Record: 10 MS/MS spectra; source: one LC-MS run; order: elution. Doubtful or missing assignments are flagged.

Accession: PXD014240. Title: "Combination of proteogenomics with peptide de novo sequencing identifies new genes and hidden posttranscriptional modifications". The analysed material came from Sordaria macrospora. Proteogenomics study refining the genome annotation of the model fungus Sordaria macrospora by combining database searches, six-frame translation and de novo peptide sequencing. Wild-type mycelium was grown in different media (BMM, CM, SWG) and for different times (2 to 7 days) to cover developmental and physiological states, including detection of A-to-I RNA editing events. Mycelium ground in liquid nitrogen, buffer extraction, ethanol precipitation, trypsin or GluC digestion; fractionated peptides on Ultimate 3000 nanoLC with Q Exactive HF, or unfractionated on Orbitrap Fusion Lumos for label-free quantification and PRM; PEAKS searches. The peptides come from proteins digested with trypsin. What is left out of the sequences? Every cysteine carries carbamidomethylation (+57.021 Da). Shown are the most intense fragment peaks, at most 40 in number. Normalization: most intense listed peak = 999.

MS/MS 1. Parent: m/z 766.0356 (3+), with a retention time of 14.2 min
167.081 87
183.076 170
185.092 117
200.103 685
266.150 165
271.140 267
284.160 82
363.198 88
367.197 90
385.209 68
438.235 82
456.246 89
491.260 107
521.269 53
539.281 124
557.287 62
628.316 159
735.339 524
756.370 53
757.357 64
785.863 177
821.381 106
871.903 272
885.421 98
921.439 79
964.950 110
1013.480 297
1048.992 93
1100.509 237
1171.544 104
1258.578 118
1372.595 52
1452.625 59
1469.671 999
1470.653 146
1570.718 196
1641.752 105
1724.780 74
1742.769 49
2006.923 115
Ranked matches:
#1 AQAPSVTATPNSASQQQ(+0.98)HQTSR: tentative, 60%
#2 AQAPSVTATPNSASQQ(+0.98)QHQTSR: doubtful, 35%
The fragments leave the site open.
Organism: Sordaria macrospora
Fragment matches (best match): 167.081: int(PS-H2O); 183.076: b2-NH3; 185.092: int(PS); 200.103: b2; 266.150: int(PSV-H2O); 271.140: b3; 284.160: int(PSV); 363.198: y3; 385.209: int(PSVT); 456.246: int(PSVTA); 491.260: y4; 628.316: y5; 735.339: y13++; 757.357: y6; 785.863: y14++; 821.381: y15++; 871.903: y16++; 885.421: y7; 921.439: y17++; 964.950: y18++; 1013.480: y8; 1048.992: y20++; 1100.509: y9; 1171.544: y10; 1258.578: y11; 1469.671: y13; 1570.718: y14; 1641.752: y15; 1724.780: y16-H2O

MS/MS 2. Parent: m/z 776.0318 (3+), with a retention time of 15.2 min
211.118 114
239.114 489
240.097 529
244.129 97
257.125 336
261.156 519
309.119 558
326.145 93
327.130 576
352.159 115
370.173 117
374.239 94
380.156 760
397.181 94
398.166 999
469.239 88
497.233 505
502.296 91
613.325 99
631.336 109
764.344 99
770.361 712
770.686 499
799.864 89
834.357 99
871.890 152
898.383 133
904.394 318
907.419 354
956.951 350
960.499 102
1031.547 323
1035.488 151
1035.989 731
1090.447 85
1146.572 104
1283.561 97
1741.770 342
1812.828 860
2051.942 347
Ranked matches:
#1 QQSAVAGSGTGVDDASNKEQINK and a sodium ion in place of a proton (+21.982 Da), position not fixed by the fragments: fairly confident, 90%
Organism: Sordaria macrospora
Fragment matches: 239.114: b2-H2O; 240.097: b2-NH3; 244.129: y2-NH3; 257.125: b2; 261.156: y2; 326.145: b3-H2O; 327.130: b3-NH3; 374.239: y3; 397.181: b4-H2O; 398.166: b4-NH3; 497.233: b5-NH3; 502.296: y4; 613.325: y5-H2O; 631.336: y5; 770.361: p-NH3+++; 904.394: b19-NH3++; 960.499: y8; 1031.547: y9; 1035.488: y21++; 1146.572: y10; 1283.561: y11; 1741.770: y17; 1812.828: y18; 2051.942: y21-H2O

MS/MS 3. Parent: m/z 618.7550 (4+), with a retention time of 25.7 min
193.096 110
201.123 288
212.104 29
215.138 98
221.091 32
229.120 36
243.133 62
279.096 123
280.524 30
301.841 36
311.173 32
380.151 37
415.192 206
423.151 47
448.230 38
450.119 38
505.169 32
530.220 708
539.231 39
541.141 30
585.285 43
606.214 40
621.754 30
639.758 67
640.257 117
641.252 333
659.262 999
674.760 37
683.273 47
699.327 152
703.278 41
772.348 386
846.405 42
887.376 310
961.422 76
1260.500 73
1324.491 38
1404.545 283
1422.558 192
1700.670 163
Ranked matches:
#1 GPGVHHNFDDSDSGYDLEDN(-17.03)GNK: doubtful, 35%
#2 GPGVHHNFDDSDSGYDLEDNGN(-17.03)K: doubtful, 35%
The fragments leave the site open.
Fragment matches (best match): 193.096: int(GY-CO); 201.123: int(DL-CO); 212.104: b3; 215.138: int(LE-CO); 221.091: int(GY); 229.120: int(DL); 243.133: int(LE); 279.096: int(YD); 311.173: b4; 415.192: y4; 423.151: int(DSGY); 448.230: b5; 530.220: y5; 585.285: b6; 639.758: b12++; 641.252: y6-H2O; 659.262: y6; 674.760: b13-NH3++; 683.273: b13++; 699.327: b7; 703.278: b14-NH3++; 772.348: y7; 846.405: b8; 887.376: y8; 961.422: b9; 1260.500: b12-H2O; 1404.545: b14-H2O; 1422.558: b14; 1700.670: b16

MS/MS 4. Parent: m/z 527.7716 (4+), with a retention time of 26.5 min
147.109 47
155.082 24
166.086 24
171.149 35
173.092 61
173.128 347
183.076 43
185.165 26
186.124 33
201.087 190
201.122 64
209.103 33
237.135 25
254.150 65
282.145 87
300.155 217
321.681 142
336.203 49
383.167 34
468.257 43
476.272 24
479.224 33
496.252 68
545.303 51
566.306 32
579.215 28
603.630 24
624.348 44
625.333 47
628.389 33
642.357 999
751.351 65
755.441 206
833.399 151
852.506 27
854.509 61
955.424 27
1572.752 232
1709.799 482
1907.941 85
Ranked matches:
#1 TVVVHAGTD(-18.01)DLGKGGNEESLK: doubtful, 20%
#2 TVVVHAGTDD(-18.01)LGKGGNEESLK: doubtful, 20%
The fragments leave the site open.
Fragment matches (best match): 173.128: a2; 201.122: b2; 336.203: int(VVH); 476.272: y4; 566.306: y11++; 603.630: y18+++; 751.351: y15++; 833.399: y8; 1572.752: y16; 1709.799: y17; 1907.941: y19

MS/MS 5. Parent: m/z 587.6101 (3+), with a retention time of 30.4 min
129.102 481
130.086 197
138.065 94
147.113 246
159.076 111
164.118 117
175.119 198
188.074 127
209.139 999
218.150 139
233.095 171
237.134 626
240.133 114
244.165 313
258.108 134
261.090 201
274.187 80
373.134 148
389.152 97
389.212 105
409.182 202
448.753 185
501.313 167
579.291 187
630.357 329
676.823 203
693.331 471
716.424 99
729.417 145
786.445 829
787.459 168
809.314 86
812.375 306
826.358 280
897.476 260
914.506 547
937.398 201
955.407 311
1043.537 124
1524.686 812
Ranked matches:
#1 HVGDLGNLETDAQGNAK with a sodium ion in place of a proton (+21.982 Da); the site is not settled: fairly confident, 90%
Organism: Sordaria macrospora
Fragment matches: 129.102: y1-H2O; 130.086: y1-NH3; 147.113: y1; 209.139: a2; 218.150: y2; 237.134: b2; 389.212: y4; 409.182: b4; 579.291: b6; 676.823: y13++; 693.331: b7; 812.375: y16++; 826.358: y8; 937.398: y9-H2O; 955.407: y9; 1524.686: y15

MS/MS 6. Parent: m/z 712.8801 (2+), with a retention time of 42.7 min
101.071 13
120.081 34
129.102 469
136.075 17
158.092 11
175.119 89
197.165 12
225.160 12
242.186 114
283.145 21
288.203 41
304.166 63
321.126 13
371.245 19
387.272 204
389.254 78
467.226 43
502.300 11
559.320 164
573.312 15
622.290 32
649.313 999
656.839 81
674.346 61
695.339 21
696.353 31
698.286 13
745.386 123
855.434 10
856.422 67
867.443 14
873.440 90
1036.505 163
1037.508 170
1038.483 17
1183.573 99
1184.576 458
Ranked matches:
#1 IKFYQADGN(+0.98)VLR: confident, 98%
Theoretical neutral mass: 1423.7460 Da | Precursor error: -0.2 ppm | Organism: Sordaria macrospora
Fragment matches: 101.071: imm Q; 120.081: imm F; 136.075: imm Y; 158.092: y1-NH3; 175.119: y1; 225.160: b2-NH3; 242.186: b2; 288.203: y2; 371.245: b3-H2O; 387.272: y3; 389.254: b3; 502.300: y4; 559.320: y5; 674.346: y6; 745.386: y7; 855.434: y8-H2O; 856.422: y8-NH3; 873.440: y8; 1036.505: y9; 1037.508: y9 isotope; 1038.483: b9; 1183.573: y10

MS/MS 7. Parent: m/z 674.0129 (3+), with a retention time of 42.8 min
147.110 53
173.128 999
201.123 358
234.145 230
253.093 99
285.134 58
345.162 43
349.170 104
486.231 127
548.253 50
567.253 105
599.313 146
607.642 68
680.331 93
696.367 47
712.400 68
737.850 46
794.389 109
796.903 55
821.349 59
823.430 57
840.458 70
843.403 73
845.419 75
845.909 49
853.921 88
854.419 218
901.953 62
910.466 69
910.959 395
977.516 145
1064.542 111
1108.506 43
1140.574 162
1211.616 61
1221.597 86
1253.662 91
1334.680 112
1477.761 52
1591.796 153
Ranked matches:
#1 SLLNN(+0.98)SHLYHQILHDSK: leaning, 70%
#2 SLLN(+0.98)NSHLYHQILHDSK: doubtful, 25%
The fragments leave the site open.
Organism: Sordaria macrospora
Fragment matches (best match): 173.128: a2; 201.123: b2; 234.145: y2; 253.093: int(HD); 349.170: y3; 486.231: y4; 599.313: y5; 712.400: y6; 796.903: y13++; 823.430: y7-NH3; 840.458: y7; 853.921: y14++; 901.953: y15-NH3++; 910.466: y15++; 977.516: y8; 1140.574: y9; 1253.662: y10; 1477.761: y12

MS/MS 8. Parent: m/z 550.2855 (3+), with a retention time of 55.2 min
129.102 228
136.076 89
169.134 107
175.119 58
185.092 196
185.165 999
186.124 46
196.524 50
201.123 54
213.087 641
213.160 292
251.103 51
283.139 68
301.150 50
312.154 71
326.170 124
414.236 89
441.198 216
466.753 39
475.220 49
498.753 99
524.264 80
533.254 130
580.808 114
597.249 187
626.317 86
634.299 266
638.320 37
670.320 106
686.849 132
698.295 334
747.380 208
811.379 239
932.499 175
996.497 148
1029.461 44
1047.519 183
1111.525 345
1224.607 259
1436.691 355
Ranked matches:
#1 VIPDLN(+0.98)GKLTGMSM(+15.99)R: tentative, 50%
#2 VIPDLN(+0.98)GKLTGM(+15.99)SMR: tentative, 50%
The fragments leave the site open.
Organism: Sordaria macrospora
Fragment matches (best match): 175.119: y1; 185.092: int(PD-CO); 185.165: a2; 186.124: int(GK); 213.087: int(PD); 213.160: b2; 301.150: int(N(+0.98)GK); 326.170: int(IPD); 414.236: int(LN(+0.98)GK); 441.198: int(PDLN(+0.98)); 466.753: y9-CH4SO++; 498.753: y9++; 533.254: y5-CH4SO; 597.249: y5; 626.317: int(PDLN(+0.98)GK); 634.299: y6-CH4SO; 638.320: y12-CH4SO++; 670.320: y12++; 698.295: y6; 747.380: y7-CH4SO; 811.379: y7; 932.499: y9-CH4SO; 996.497: y9; 1047.519: y10-CH4SO; 1111.525: y10; 1224.607: y11; 1436.691: y13

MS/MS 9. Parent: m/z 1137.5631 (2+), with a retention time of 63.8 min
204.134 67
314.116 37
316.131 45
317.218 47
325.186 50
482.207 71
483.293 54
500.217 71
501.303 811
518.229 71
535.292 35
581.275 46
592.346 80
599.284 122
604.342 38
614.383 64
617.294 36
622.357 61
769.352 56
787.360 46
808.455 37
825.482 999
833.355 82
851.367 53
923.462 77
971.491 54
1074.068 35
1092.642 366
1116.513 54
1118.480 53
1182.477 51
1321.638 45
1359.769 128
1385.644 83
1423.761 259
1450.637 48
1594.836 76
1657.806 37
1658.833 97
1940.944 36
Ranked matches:
#1 VSM(+15.99)PSVSM(+31.99)PSMPGIPNIPSIGK: doubtful, 30%
#2 VSM(+15.99)PSVSMPSM(+31.99)PGIPNIPSIGK: doubtful, 5%
The fragments leave the site open.
Fragment matches (best match): 204.134: y2; 316.131: b3-H2O; 317.218: y3; 325.186: int(IPN); 483.293: y5-H2O; 500.217: b5-H2O; 501.303: y5; 518.229: b5; 592.346: int(PGIPNI); 599.284: b6-H2O; 614.383: y6; 617.294: b6; 622.357: int(PNIPSI); 808.455: y8-NH3; 825.482: y8; 1092.642: y11; 1118.480: b11-CH4SO; 1182.477: b11; 1385.644: b14-CH4SO; 1657.806: y16; 1940.944: y19

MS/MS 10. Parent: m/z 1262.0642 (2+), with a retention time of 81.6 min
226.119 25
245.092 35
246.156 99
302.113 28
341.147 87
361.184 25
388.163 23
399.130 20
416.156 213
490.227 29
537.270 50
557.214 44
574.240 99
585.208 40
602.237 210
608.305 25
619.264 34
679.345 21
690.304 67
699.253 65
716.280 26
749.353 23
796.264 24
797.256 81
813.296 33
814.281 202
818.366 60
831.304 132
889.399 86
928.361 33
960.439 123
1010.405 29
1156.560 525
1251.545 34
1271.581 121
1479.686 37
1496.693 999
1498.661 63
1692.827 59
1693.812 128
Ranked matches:
#1 FN(-17.03)GNWNDPVPQDPVAAQAEEDAR: leaning, 70%
Fragment matches: 226.119: int(PQ); 245.092: b2; 246.156: y2; 302.113: b3; 341.147: int(PQD); 361.184: y3; 388.163: a4; 399.130: b4-NH3; 416.156: b4; 490.227: y4; 537.270: int(PVPQD); 574.240: a5; 585.208: b5-NH3; 602.237: b5; 608.305: int(PQDPVA); 619.264: y5; 690.304: y6; 699.253: b6-NH3; 716.280: b6; 813.296: b7-H2O; 814.281: b7-NH3; 818.366: y7; 831.304: b7; 889.399: y8; 928.361: b8; 960.439: y9; 1010.405: b9-NH3; 1156.560: y11; 1271.581: y12; 1479.686: y14-NH3; 1496.693: y14; 1692.827: y16